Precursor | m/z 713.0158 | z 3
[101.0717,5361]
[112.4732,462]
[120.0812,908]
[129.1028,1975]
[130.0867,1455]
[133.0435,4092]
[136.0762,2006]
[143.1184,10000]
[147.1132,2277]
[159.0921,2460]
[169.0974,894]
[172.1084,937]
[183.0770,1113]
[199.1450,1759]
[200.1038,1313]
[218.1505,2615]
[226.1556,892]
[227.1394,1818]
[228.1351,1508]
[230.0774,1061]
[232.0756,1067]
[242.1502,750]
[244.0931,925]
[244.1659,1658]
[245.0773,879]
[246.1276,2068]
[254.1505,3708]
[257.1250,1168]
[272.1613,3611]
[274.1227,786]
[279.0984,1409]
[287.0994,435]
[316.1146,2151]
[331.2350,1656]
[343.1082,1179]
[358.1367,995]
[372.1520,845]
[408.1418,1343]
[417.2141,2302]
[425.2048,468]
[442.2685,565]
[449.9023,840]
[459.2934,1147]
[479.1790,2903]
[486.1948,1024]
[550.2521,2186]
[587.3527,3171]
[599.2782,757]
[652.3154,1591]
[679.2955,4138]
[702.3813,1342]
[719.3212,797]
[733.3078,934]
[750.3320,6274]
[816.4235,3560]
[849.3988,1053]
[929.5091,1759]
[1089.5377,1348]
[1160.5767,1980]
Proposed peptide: [+57.0215]-LTYDEAVQAC[+57.0215]LNDGAQIAK (prob. 0.75)
Measured neutral mass: 2136.026 Da
Matched peaks: y1+ at 147.1132; y2+ at 218.1505; y3+ at 331.2350; y4+ at 459.2934; y6+ at 587.3527; y7+ at 702.3813; y8+ at 816.4235; y9+ at 929.5091; y10+ at 1089.5377; y11+ at 1160.5767; b2+ at 272.1613; b4+ at 550.2521; b5+ at 679.2955; b6+ at 750.3320; b7+ at 849.3988; y1-H2O+ at 129.1028; y1-NH3+ at 130.0867; y4-NH3+ at 442.2685; b2-H2O+ at 254.1505; b3-H2O+ at 417.2141; a1+ at 143.1184; a2+ at 244.1659; internal QA-CO at 172.1084; internal QA at 200.1038; internal VQ at 228.1351; internal ND at 230.0774; internal AC[+57.0215] at 232.0756; internal QI at 242.1502; internal DGA at 244.0931; internal DE at 245.0773; internal C[+57.0215]L-CO at 246.1276; internal GAQ at 257.1250; internal C[+57.0215]L at 274.1227; internal YD at 279.0984; internal NDG at 287.0994; internal DEA at 316.1146; internal NDGA at 358.1367; internal DGAQ at 372.1520; internal YDE at 408.1418; internal YDEA at 479.1790; imm. Q at 101.0717; imm. C(cam) at 133.0435; imm. Y at 136.0762

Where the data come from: Derived from Homo sapiens. Recorded for this sample: material: articular cartilage; extract: deep zone. Peptides were produced with trypsin as the protease. Source instrument: Q Exactive.